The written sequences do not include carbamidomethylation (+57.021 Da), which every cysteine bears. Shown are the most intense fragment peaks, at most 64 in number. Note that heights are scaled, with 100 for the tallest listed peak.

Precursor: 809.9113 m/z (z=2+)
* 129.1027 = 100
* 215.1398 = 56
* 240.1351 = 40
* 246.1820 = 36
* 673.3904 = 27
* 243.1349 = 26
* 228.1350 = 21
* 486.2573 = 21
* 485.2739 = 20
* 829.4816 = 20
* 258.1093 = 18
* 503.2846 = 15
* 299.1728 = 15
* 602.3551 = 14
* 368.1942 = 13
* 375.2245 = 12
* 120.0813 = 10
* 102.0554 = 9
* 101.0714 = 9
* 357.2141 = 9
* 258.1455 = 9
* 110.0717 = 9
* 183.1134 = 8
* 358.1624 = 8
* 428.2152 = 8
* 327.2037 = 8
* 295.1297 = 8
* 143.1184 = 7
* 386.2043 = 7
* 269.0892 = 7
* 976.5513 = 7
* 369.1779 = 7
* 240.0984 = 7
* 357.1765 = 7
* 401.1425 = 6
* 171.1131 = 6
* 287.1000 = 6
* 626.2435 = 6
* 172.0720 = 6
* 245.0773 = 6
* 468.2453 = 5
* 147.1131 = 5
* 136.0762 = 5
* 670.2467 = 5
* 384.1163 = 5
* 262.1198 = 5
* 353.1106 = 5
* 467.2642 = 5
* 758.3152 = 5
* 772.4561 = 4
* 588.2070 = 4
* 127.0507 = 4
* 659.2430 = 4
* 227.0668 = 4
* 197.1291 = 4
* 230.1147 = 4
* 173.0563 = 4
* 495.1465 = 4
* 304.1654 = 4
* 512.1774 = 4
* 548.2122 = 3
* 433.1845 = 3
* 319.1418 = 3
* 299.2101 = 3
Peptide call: IEDGNNFGVAVQEKV, secure, 99%
Modifications: none
Calculated monoisotopic mass: 1617.7999 Da
Matched intensity: 56%
Bonds covered: 10 of 14
Protein match: Proteasome activator complex subunit 1 (PSME1, Q06323)
Observed mass: 1617.808 Da
Interpreted peaks:
* 129.1027 = 100 unknown
* 215.1398 = 56 a2
* 240.1351 = 40 unknown
* 246.1820 = 36 y2
* 673.3904 = 27 y6
* 243.1349 = 26 b2
* 228.1350 = 21 int. GVA
* 486.2573 = 21 y4-17
* 485.2739 = 20 y4-18
* 829.4816 = 20 y8
* 258.1093 = 18 unknown
* 503.2846 = 15 y4
* 299.1728 = 15 int. AVQ
* 602.3551 = 14 y5
* 368.1942 = 13 int. QEK-18
* 375.2245 = 12 y3
* 120.0813 = 10 F immonium
* 102.0554 = 9 E immonium
* 101.0714 = 9 Q immonium
* 357.2141 = 9 y3-18
* 258.1455 = 9 unknown
* 110.0717 = 9 unknown
* 183.1134 = 8 unknown
* 358.1624 = 8 b3
* 428.2152 = 8 int. AVQE
* 327.2037 = 8 int. GVAV
* 295.1297 = 8 unknown
* 143.1184 = 7 unknown
* 386.2043 = 7 int. QEK
* 269.0892 = 7 unknown
* 976.5513 = 7 y9
* 369.1779 = 7 unknown
* 240.0984 = 7 unknown
* 357.1765 = 7 int. VQE
* 401.1425 = 6 int. DGNN
* 171.1131 = 6 unknown
* 287.1000 = 6 int. DGN
* 626.2435 = 6 b6-17
* 172.0720 = 6 unknown
* 245.0773 = 6 unknown
* 468.2453 = 5 unknown
* 147.1131 = 5 unknown
* 136.0762 = 5 unknown
* 670.2467 = 5 unknown
* 384.1163 = 5 unknown
* 262.1198 = 5 unknown
* 353.1106 = 5 unknown
* 467.2642 = 5 unknown
* 758.3152 = 5 unknown
* 772.4561 = 4 y7
* 588.2070 = 4 unknown
* 127.0507 = 4 unknown
* 659.2430 = 4 unknown
* 227.0668 = 4 unknown
* 197.1291 = 4 unknown
* 230.1147 = 4 unknown
* 173.0563 = 4 unknown
* 495.1465 = 4 unknown
* 304.1654 = 4 int. FGV
* 512.1774 = 4 unknown
* 548.2122 = 3 unknown
* 433.1845 = 3 int. GNNF
* 319.1418 = 3 int. NFG
* 299.2101 = 3 unknown

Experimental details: The origin of the sample is Homo sapiens. Conditions of this sample: clinical group: histologically normal; time: adult; material: B cells; extract: basic reversed-phase peptide fractionation; method: basic reversed-phase fractionation, LTQ Orbitrap Velos; fraction: 19. MS/MS fragmentation: HCD.